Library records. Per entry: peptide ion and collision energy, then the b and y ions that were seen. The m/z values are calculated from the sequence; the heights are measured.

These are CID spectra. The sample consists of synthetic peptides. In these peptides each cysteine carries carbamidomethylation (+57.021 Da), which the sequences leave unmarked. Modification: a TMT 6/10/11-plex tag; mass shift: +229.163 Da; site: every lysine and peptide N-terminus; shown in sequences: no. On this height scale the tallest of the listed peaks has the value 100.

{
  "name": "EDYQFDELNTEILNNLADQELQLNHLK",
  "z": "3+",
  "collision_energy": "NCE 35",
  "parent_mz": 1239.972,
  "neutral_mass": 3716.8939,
  "msms": {"359.213": [3, "b1"],"370.734": [1, "y4++"],"376.276": [32, "y1"],"427.276": [2, "y5++"],"474.240": [37, "b2"],"489.360": [44, "y2"],"491.306": [3, "y6++"],"547.848": [15, "y7++"],"612.369": [7, "y8++"],"626.419": [40, "y3"],"637.303": [18, "b3"],"676.398": [34, "y9++"],"733.912": [64, "y10++"],"740.462": [60, "y4"],"765.362": [54, "b4"],"769.430": [20, "y11++"],"825.972": [10, "y12++"],"853.546": [62, "y5"],"882.994": [16, "y13++"],"912.430": [42, "b5"],"940.015": [30, "y14++"],"981.604": [34, "y6"],"996.557": [32, "y15++"],"1027.457": [100, "b6"],"1053.099": [17, "y16++"],"1094.688": [43, "y7"],"1117.621": [21, "y17++"],"1156.500": [77, "b7"],"1168.145": [15, "y18++"],"1223.731": [23, "y8"],"1225.166": [6, "y19++"],"1269.584": [75, "b8"],"1281.708": [13, "y20++"],"1346.229": [59, "y21++"],"1351.790": [30, "y9"],"1383.627": [50, "b9"],"1403.743": [16, "y22++"],"1466.816": [70, "y10"],"1477.277": [23, "y23++"],"1484.674": [22, "b10"],"1537.854": [74, "y11"],"1541.306": [5, "y24++"],"1613.717": [66, "b11"],"1615.278": [38, "b25++"],"1622.838": [78, "y25++"],"1650.938": [15, "y12"],"1671.820": [83, "b26++"],"1680.351": [15, "y26++"],"1726.801": [69, "b12"],"1764.981": [22, "y13"],"1839.885": [39, "b13"],"1879.023": [28, "y14"],"1953.928": [15, "b14"],"1992.108": [11, "y15"]}
}

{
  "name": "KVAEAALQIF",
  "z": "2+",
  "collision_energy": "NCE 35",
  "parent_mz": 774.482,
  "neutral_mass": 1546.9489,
  "msms": {"479.310": [4, "b5++"],"514.829": [13, "b6++"],"571.371": [19, "b7++"],"635.400": [100, "b8++"],"691.942": [44, "b9++"],"886.576": [2, "b4"],"957.613": [2, "b5"],"1028.651": [4, "b6"],"1141.734": [7, "b7"],"1269.793": [2, "b8"]}
}

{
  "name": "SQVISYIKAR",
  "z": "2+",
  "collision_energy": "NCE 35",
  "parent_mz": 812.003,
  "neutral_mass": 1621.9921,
  "msms": {"246.156": [2, "y2"],"317.202": [22, "b1"],"440.284": [1, "y5++"],"445.261": [67, "b2"],"483.800": [1, "y6++"],"540.342": [5, "y7++"],"544.329": [76, "b3"],"589.877": [3, "y8++"],"603.414": [22, "y3"],"653.906": [16, "y9++"],"657.413": [59, "b4"],"689.429": [42, "b8++"],"716.498": [37, "y4"],"724.948": [52, "b9++"],"744.445": [26, "b5"],"879.561": [42, "y5"],"907.509": [20, "b6"],"966.593": [98, "y6"],"1020.593": [18, "b7"],"1079.677": [100, "y7"],"1178.746": [40, "y8"],"1306.804": [30, "y9"],"1377.851": [16, "b8"],"1448.888": [31, "b9"]}
}

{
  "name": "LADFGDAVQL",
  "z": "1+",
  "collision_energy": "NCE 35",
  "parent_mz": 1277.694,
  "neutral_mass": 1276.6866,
  "msms": {"414.291": [4, "b2"],"529.318": [37, "b3"],"676.387": [12, "b4"],"733.408": [7, "b5"],"749.383": [1, "y7"],"848.435": [100, "b6"],"919.472": [54, "b7"],"935.447": [1, "y9"],"1018.541": [92, "b8"],"1146.599": [74, "b9"]}
}